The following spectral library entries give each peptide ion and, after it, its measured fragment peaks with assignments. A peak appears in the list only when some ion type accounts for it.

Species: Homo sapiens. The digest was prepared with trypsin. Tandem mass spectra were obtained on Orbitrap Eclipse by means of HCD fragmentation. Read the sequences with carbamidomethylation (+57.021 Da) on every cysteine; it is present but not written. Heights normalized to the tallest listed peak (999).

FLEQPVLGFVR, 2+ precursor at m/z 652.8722
[102.055,82] = Imm-E
[120.081,789] = Imm-F
[175.119,319] = y1
[233.165,492] = a2
[261.159,259] = b2
[390.201,127] = b3
[478.281,252] = y4
[518.260,166] = b4
[591.361,229] = y5
[787.483,999] = y7
[915.553,152] = y8
[1044.595,283] = y9
Confidence in the match: high

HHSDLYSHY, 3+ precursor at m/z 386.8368
[86.096,416] = Imm-L/I
[110.071,691] = Imm-H
[136.076,999] = Imm-Y
[138.066,39] = b2^2+
[181.579,48] = b3^2+
[239.096,225] = b4^2+
[247.130,40] = a2
[275.125,281] = b2
[285.122,37] = y4^2+
[295.638,47] = b5^2+
[301.129,54] = y2-18
[319.140,144] = y2
[340.126,79] = int. HSD
[380.834,117] = parent-18^3+
[392.179,32] = int. DLY
[406.172,201] = y3
[477.183,314] = b4
[569.234,268] = y4
[590.266,98] = b5
[682.319,50] = y5
Confidence in the match: high